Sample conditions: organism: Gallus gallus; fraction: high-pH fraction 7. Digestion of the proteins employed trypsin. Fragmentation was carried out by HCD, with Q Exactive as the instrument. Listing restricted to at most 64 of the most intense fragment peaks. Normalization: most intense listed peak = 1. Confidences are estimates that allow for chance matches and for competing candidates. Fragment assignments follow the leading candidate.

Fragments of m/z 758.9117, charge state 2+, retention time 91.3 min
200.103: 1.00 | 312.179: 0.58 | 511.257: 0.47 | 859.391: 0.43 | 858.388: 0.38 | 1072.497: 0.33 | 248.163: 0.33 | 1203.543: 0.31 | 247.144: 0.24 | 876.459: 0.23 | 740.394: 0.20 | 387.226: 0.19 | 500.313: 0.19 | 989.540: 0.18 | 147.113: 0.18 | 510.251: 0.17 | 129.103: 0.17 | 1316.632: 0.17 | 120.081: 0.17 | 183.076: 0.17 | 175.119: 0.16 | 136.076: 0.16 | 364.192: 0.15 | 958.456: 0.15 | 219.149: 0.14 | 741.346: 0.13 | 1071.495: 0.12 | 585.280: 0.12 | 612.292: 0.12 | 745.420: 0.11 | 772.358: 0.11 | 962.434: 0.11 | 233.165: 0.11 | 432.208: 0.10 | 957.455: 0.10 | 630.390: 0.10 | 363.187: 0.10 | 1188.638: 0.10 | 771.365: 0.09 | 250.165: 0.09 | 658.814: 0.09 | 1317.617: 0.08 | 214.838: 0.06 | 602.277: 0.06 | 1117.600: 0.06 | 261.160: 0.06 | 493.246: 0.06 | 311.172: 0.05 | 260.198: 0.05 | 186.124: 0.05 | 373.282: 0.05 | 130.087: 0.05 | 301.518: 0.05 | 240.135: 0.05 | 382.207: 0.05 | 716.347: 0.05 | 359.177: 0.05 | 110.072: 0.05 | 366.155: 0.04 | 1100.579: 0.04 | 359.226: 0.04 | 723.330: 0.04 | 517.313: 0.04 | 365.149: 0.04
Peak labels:
y1+ +K 147.113
y4+ +GK[Carbamidomethyl]Q 517.313
y5+ +I 630.390
y6+ +D 745.420
y7+ +M 876.459
y8+ +L 989.540
y9+ +Q 1117.600
y10+ +A 1188.638
y1-H2O+ 129.103
y1-NH3+ 130.087
y9-NH3+ 1100.579
b4-H2O+ 311.172
b5-H2O+ 382.207
b6-NH3+ 511.257
Shortlist:
1. LGGTAQLMDIGK[Carbamidomethyl]QK (likely)
Observed mass: 1515.809 Da